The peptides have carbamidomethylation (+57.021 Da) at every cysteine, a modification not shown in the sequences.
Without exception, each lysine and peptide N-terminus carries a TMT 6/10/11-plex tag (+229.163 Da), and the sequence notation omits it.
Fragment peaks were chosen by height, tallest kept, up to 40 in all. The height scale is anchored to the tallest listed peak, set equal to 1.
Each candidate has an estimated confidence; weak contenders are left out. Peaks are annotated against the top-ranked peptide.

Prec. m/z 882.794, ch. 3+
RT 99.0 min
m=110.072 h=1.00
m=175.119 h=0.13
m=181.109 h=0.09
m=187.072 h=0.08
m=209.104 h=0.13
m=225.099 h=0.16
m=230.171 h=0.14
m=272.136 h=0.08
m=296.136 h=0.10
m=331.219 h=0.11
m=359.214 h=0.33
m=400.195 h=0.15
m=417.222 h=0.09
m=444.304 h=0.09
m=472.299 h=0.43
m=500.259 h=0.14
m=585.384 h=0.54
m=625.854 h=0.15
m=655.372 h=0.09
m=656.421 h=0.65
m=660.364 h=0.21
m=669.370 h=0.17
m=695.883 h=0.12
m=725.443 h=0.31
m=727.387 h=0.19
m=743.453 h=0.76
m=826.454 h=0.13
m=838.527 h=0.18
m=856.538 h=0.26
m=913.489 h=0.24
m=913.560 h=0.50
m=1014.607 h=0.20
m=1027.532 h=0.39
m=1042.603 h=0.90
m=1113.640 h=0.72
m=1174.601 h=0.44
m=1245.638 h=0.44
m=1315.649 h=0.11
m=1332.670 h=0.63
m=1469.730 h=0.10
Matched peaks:
110.072,imm. H
175.119,y1
181.109,internal AH-CO
187.072,internal GE
209.104,internal AH
225.099,internal HS
230.171,tag ion
272.136,y2-NH3
296.136,internal AHS
331.219,a1
359.214,b1
400.195,y3-NH3
417.222,y3
444.304,a2
472.299,b2
500.259,y4-CH4SO
585.384,b3
625.854,b10 2+
656.421,b4
660.364,b11-H2O 2+
669.370,b11 2+
695.883,b12-H2O 2+
725.443,b5-H2O
727.387,y6-CH4SO
743.453,b5
826.454,y7-CH4SO
838.527,b6-H2O
856.538,b6
913.489,y8-CH4SO
913.560,b7
1014.607,a8
1027.532,y9-CH4SO
1042.603,b8
1113.640,b9
1174.601,y10-CH4SO
1245.638,y11-CH4SO
1332.670,y12-CH4SO
1469.730,y13-CH4SO
Hits:
- ELLASLGEAHSAFNSVNIM[Oxidation]QNR: very strong, 99%
Modifications: oxidation on M19
Matched intensity: 98%
Bond coverage: 13 of 21
Taxon: Desulfitobacterium hafniense
Residues the ladder does not order: A12-M19, Q20-N21

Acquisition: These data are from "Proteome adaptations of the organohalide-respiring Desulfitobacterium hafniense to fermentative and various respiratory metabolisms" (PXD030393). This sample is of Desulfitobacterium hafniense DCB-2 origin. Digested with trypsin. Which instrument and fragmentation? Orbitrap Fusion Lumos and HCD.